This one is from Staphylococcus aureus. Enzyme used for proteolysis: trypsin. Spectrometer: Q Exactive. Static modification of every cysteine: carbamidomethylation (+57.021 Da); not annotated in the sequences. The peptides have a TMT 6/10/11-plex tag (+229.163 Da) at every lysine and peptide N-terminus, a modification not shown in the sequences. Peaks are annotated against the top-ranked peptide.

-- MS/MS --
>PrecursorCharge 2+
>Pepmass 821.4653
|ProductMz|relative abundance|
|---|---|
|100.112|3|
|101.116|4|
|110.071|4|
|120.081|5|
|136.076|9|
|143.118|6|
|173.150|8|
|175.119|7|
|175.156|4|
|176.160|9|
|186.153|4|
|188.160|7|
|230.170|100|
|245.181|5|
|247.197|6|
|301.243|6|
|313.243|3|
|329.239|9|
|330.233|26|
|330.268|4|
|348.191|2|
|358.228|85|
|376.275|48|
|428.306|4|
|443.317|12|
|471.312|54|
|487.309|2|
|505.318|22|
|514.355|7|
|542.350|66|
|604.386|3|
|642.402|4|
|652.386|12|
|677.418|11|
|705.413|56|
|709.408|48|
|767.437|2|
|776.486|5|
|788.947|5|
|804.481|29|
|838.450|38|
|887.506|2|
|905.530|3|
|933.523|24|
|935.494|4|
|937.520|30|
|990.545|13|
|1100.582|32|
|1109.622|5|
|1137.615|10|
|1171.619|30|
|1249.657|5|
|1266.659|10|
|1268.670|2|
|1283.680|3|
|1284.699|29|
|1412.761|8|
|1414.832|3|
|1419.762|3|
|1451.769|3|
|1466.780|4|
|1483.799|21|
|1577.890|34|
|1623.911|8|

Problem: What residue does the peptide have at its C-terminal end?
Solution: K (lysine).

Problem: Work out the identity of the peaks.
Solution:
120.08,F immonium
136.08,Y immonium
230.17,whole tag
330.23,a1
348.19,int LAY
358.23,b1
376.28,y1
443.32,a2
471.31,b2
487.31,y2-H2O
505.32,y2
514.36,a3
542.35,b3
652.39,y3
677.42,a4
705.41,b4
709.41,y4
776.49,a5
804.48,b5
838.45,y5
905.53,a6
933.52,b6
937.52,y6
990.55,b7
1100.58,y7
1109.62,a8
1137.62,b8
1171.62,y8
1266.66,b9
1284.70,y9

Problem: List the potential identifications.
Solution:
  QLAYVEGFEK, 0.99

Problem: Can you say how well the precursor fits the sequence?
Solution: Taking 821.4663 as the calculated m/z, the error equals -1.2 ppm.

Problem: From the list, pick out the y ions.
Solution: y1, y2, y3, y4, y5, y6, y7, y8 and y9.

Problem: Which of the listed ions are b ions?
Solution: b1, b2, b3, b4, b5, b6, b7, b8 and b9.